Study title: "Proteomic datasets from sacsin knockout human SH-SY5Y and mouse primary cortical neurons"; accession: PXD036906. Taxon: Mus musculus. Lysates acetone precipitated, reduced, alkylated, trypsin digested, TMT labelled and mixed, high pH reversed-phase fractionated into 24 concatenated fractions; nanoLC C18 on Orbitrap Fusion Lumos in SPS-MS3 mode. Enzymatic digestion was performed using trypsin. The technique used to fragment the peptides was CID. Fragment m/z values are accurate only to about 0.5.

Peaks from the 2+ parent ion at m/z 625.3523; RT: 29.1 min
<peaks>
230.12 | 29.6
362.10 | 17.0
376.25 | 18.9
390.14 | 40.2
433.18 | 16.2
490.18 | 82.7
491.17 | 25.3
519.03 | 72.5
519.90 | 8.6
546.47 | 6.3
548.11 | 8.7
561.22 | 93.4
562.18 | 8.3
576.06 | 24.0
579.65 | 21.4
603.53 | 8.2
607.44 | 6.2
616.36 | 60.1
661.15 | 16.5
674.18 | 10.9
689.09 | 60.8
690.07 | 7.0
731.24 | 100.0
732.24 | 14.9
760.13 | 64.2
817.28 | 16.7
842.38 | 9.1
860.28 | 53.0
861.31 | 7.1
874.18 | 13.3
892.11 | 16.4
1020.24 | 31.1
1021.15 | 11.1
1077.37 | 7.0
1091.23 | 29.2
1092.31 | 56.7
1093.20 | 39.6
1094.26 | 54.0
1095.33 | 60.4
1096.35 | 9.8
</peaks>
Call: (tmt)-C(cam)EGLAGGK(tmt) (confident, 99%)
Mass error: -0.1 ppm | Intensity explained: 67% | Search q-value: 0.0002 | Source protein: Neuronal pentraxin-2 (Nptx2, O70340) | Residues: 95-102 | Protein's organism: Mus musculus | Neutral mass: 1248.690 Da
Fragment matches:
<peaks>
230.12 | 29.6 ?
362.10 | 17.0 a1
376.25 | 18.9 y1
390.14 | 40.2 b1
433.18 | 16.2 y2
490.18 | 82.7 y3
491.17 | 25.3 ?
519.03 | 72.5 b2
519.90 | 8.6 b2 M+1
546.47 | 6.3 ?
548.11 | 8.7 a3
561.22 | 93.4 y4
562.18 | 8.3 y4 M+1
576.06 | 24.0 b3
579.65 | 21.4 ?
603.53 | 8.2 ?
607.44 | 6.2 ?
616.36 | 60.1 precursor-H2O 2+
661.15 | 16.5 a4
674.18 | 10.9 y5
689.09 | 60.8 b4
690.07 | 7.0 b4 M+1
731.24 | 100.0 y6
732.24 | 14.9 y6 M+1
760.13 | 64.2 b5
817.28 | 16.7 b6
842.38 | 9.1 y7-H2O
860.28 | 53.0 y7
861.31 | 7.1 y7 M+1
874.18 | 13.3 b7
892.11 | 16.4 ?
1020.24 | 31.1 ?
1021.15 | 11.1 ?
1077.37 | 7.0 ?
1091.23 | 29.2 ?
1092.31 | 56.7 ?
1093.20 | 39.6 ?
1094.26 | 54.0 ?
1095.33 | 60.4 ?
1096.35 | 9.8 ?
</peaks>